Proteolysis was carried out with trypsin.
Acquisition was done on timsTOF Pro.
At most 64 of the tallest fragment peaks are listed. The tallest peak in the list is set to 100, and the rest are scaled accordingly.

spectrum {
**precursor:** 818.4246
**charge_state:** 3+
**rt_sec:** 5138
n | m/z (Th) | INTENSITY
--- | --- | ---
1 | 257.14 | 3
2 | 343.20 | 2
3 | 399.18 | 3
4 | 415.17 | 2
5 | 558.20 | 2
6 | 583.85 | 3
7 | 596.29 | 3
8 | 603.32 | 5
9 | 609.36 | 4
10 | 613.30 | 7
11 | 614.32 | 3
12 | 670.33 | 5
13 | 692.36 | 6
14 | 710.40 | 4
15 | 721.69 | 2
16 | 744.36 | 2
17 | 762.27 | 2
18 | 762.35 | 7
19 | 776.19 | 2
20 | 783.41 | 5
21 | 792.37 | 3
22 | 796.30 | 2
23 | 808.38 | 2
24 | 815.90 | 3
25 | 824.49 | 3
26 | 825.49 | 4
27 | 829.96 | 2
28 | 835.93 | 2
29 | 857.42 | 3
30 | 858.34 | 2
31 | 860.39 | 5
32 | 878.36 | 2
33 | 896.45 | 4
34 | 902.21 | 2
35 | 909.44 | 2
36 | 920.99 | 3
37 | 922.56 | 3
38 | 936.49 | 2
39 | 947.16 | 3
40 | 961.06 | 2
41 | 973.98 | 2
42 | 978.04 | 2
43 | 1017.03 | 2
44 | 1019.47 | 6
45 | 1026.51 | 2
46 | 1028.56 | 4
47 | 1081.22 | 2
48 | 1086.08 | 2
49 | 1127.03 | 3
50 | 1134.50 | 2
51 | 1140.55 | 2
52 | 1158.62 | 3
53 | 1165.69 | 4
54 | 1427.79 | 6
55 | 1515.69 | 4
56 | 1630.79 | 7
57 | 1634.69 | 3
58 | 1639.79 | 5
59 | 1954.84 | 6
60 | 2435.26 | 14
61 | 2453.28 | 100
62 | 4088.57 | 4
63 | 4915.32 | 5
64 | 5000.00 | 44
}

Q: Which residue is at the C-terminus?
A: K (lysine).

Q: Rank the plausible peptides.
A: HFNTLGINEFDDKVLTTIFTK (99%)

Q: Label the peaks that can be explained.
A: 609.36 y5 | 710.40 y6 | 922.56 y8 | 1165.69 y10 | 1427.79 y12 | 835.93 y14^2 | 920.99 y16^2 | 1158.62 y20^2 | 399.18 b3 | 613.30 b5 | 670.33 b6 | 783.41 b7 | 1026.51 b9 | 1630.79 b14 | 815.90 b14^2 | 596.29 b5-NH3 | 257.14 a2 | 2453.28 p

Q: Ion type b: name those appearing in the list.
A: b3, b5, b6, b7, b9 and b14.